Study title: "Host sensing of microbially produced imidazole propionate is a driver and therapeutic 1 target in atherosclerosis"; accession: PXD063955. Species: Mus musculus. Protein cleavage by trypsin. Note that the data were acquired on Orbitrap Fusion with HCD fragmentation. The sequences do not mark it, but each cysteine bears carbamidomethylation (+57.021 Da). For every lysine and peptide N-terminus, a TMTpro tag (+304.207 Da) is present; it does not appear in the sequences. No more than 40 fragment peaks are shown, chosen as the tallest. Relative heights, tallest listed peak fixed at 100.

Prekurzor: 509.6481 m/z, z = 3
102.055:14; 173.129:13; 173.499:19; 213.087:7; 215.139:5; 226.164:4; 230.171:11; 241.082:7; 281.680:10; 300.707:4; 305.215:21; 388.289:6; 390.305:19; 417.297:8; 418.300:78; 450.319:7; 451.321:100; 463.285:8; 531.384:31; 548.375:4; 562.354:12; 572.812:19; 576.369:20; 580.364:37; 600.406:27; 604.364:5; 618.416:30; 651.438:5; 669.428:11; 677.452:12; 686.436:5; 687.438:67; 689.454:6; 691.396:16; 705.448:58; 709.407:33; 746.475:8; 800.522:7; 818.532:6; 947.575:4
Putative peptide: IISSIEQ[Deamidated]K, almost certain
Precursor error: +0.8 ppm; Cleavages seen: 7 of 7; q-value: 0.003; Organism: Mus musculus; Residues the ladder does not order: none
Ions assigned: imm E = 102.055, y_1 2+ = 226.164, intact tag = 305.215, a_1 = 390.305, b_1 = 418.300, y_1 = 451.321, b_2 = 531.384, y_2-H2O = 562.354, y_2 = 580.364, b_3-H2O = 600.406, b_3 = 618.416, a_4 = 677.452, b_4-H2O = 687.438, y_3-H2O = 691.396, b_4 = 705.448, y_3 = 709.407, b_5-H2O = 800.522, b_5 = 818.532, b_6 = 947.575